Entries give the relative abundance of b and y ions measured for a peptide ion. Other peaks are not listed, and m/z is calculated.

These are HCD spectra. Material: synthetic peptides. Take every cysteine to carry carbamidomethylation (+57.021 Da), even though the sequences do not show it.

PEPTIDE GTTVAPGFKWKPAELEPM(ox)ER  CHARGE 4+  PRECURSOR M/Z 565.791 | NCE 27
'159.076': 276 "b2", '175.119': 21 "y1",
'274.628': 304 "y4++", '430.237': 33 "b9++",
'451.197': 21 "y3", '490.930': 22 "b14+++",
'544.258': 114 "y9++", '548.250': 748 "y4",
'608.306': 34 "y10++", '610.978': 629 "y15+++",
'634.657': 955 "y16+++", '667.680': 505 "y17+++",
'677.292': 101 "y5", '696.015': 31 "b19+++",
'701.363': 1000 "y18+++", '765.393': 44 "y12++",
'790.376': 72 "y6", '867.438': 28 "y14++",
'915.964': 246 "y15++", '951.483': 104 "y16++",
'1087.509': 50 "y9"

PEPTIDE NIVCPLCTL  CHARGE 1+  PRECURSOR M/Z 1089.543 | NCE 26
'327.203': 141 "b3", '393.180': 106 "y3",
'487.233': 105 "b4", '603.317': 1000 "y5",
'697.370': 125 "b6", '763.348': 553 "y6",
'857.401': 146 "b7", '862.416': 80 "y7",
'958.448': 140 "b8"

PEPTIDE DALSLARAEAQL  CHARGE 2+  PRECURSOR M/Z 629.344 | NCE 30
'132.102': 155 "y1", '187.071': 694 "b2",
'260.160': 165 "y2", '300.155': 442 "b3",
'331.198': 89 "y3", '364.208': 10 "b7++",
'387.187': 251 "b4", '399.727': 7 "b8++",
'436.253': 12 "y8++", '460.240': 6 "y4",
'464.248': 52 "b9++", '499.767': 35 "b10++",
'500.271': 47 "b5", '531.277': 12 "y5",
'536.311': 12 "y10++", '563.796': 9 "b11++",
'571.309': 19 "b6", '687.378': 175 "y6",
'727.410': 121 "b7", '758.416': 599 "y7",
'798.447': 80 "b8", '871.500': 403 "y8",
'927.489': 486 "b9", '958.532': 1000 "y9",
'998.527': 501 "b10", '1071.616': 103 "y10",
'1126.585': 191 "b11"

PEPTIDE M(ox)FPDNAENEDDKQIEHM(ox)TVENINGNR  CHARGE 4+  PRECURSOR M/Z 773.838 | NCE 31
'175.119': 187 "y1", '295.111': 743 "b2",
'346.183': 406 "y3", '460.226': 320 "y4",
'573.310': 106 "y5", '650.807': 199 "y11++",
'687.353': 274 "y6", '816.396': 477 "y7",
'862.721': 162 "y22+++", '901.063': 133 "y23+++",
'915.464': 106 "y8", '933.414': 1000 "y24+++",
'1014.974': 166 "y17++", '1016.512': 335 "y9",
'1136.517': 202 "y19++", '1163.547': 127 "y10"

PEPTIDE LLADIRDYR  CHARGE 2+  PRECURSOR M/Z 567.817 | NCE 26
'175.119': 30 "y1", '227.175': 29 "b2",
'338.182': 1000 "y2", '361.701': 257 "y5++",
'413.239': 7 "b4", '419.214': 9 "y6++",
'453.209': 6 "y3", '454.733': 9 "y7++",
'511.275': 6 "y8++", '722.394': 7 "y5",
'797.452': 999 "b7", '908.458': 10 "y7",
'960.515': 9 "b8"

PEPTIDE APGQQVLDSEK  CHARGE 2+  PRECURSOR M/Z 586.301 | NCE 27
'147.113': 59 "y1", '169.097': 85 "b2",
'226.119': 27 "b3", '276.155': 19 "y2",
'354.177': 65 "b4", '363.187': 138 "y3",
'409.716': 2 "y7++", '473.746': 11 "y8++",
'478.214': 77 "y4", '482.236': 33 "b5",
'502.256': 15 "y9++", '550.783': 1000 "y10++",
'581.304': 38 "b6", '591.298': 120 "y5",
'690.367': 104 "y6", '694.388': 22 "b7",
'809.415': 57 "b8", '818.425': 138 "y7",
'896.447': 7 "b9", '946.484': 29 "y8",
'1003.505': 271 "y9", '1025.490': 23 "b10",
'1100.558': 21 "y10"

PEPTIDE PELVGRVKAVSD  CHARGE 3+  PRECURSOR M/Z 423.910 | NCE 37
'134.045': 668 "y1", '221.077': 1000 "y2",
'227.103': 943 "b2", '320.145': 22 "y3",
'326.692': 78 "b6++", '340.187': 257 "b3",
'376.227': 16 "b7++", '391.182': 4 "y4",
'416.238': 11 "y8++", '439.255': 37 "b4",
'440.274': 72 "b8++", '465.772': 42 "y9++",
'475.793': 126 "b9++", '519.277': 13 "y5",
'522.314': 47 "y10++", '586.835': 40 "y11++",
'618.346': 9 "y6", '652.378': 33 "b6",
'751.446': 22 "b7", '774.447': 8 "y7",
'831.468': 96 "y8", '879.541': 41 "b8",
'930.537': 100 "y9", '950.578': 28 "b9",
'1043.621': 7 "y10"

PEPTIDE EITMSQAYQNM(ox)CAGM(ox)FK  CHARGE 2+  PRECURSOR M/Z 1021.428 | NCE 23
'147.113': 40 "y1", '294.181': 344 "y2",
'344.182': 283 "b3", '441.217': 120 "y3",
'475.222': 116 "b4", '498.238': 486 "y4",
'562.254': 188 "b5", '569.275': 204 "y5",
'690.313': 248 "b6", '729.306': 227 "y6",
'740.805': 111 "y12++", '761.350': 530 "b7",
'784.321': 297 "y13++", '849.841': 302 "y14++",
'876.341': 303 "y7", '900.365': 825 "y15++",
'924.413': 249 "b8", '956.907': 40 "y16++",
'990.384': 825 "y8", '1052.472': 179 "b9",
'1118.443': 774 "y9", '1166.515': 61 "b10",
'1281.506': 1000 "y10", '1313.550': 57 "b11",
'1352.543': 627 "y11", '1480.602': 201 "y12",
'1544.618': 38 "b13", '1567.634': 235 "y13"

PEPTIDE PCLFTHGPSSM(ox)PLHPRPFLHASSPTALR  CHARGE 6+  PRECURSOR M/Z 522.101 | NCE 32
'175.119': 356 "y1", '180.124': 18 "y3++",
'258.091': 323 "b2", '279.174': 816 "y5++",
'288.203': 274 "y2", '322.690': 68 "y6++",
'359.240': 862 "y3", '371.175': 113 "b3",
'378.679': 234 "b6++", '407.189': 188 "b7++",
'455.716': 21 "b8++", '460.288': 1000 "y4",
'499.232': 63 "b9++", '518.243': 111 "b4",
'526.911': 31 "b14+++", '542.748': 79 "b10++",
'557.341': 808 "y5", '562.978': 85 "y15+++",
'616.265': 114 "b11++", '619.291': 88 "b5",
'633.023': 91 "y17+++", '644.373': 157 "y6",
'692.670': 69 "b18+++", '730.364': 275 "b19+++",
'772.407': 33 "y21+++", '775.434': 67 "y14++",
'802.442': 55 "y8"

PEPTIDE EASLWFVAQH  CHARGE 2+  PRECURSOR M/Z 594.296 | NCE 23
'156.077': 96 "y1", '201.087': 102 "b2",
'288.119': 133 "b3", '355.172': 271 "y3",
'454.241': 423 "y4", '587.282': 150 "b5",
'601.309': 1000 "y5", '787.389': 852 "y6",
'900.473': 129 "y7", '987.505': 237 "y8"

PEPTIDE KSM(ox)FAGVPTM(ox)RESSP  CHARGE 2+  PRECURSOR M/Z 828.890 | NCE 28
'116.071': 80 "y1", '203.103': 64 "y2",
'510.238': 96 "b4", '510.245': 96 "y9++",
'581.275': 219 "b5", '722.314': 61 "y6",
'727.842': 136 "b13++", '737.365': 504 "b7",
'771.358': 475 "b14++", '920.414': 1000 "y8",
'1076.504': 344 "y10", '1147.541': 169 "y11",
'1294.610': 111 "y12"